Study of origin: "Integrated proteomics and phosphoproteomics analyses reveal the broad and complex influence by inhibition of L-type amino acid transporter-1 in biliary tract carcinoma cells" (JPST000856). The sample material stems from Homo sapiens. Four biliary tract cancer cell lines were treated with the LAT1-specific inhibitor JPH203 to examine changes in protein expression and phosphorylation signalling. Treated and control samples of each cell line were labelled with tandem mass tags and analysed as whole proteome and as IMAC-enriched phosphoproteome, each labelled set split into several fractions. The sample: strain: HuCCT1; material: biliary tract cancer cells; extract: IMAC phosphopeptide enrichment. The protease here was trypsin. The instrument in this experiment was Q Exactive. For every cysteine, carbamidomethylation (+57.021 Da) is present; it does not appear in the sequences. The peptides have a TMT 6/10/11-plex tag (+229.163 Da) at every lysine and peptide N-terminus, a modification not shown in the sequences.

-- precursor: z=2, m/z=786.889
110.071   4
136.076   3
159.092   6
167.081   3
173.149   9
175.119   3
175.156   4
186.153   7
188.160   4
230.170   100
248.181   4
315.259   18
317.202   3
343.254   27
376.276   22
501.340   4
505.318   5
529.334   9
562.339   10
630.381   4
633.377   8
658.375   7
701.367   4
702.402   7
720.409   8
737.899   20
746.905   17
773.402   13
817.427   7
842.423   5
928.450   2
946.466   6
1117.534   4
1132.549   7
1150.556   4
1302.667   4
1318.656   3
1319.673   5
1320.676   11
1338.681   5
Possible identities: {"LWEDS(+79.97)AGEK": "99%"}
Modified residues: phosphorylation on S5
Molecular formula: C61[13C]8H108N13[15N]2O24P
Share of listed intensity explained: 72%
Cleavages seen: 8 of 8
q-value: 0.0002
Observed mass: 1571.763 Da
Order taken from the database: none
Peak assignments:
159.09 immonium W
230.17 whole tag
315.26 a1
343.25 b1
376.28 y1
501.34 a2
505.32 y2
529.33 b2
562.34 y3
630.38 a3
633.38 y4
658.38 b3
702.40 y5-H3PO4
737.90 p-H3PO4++
773.40 b4
817.43 y6-H3PO4
842.42 b5-H3PO4
946.47 y7-H3PO4
1132.55 y8-H3PO4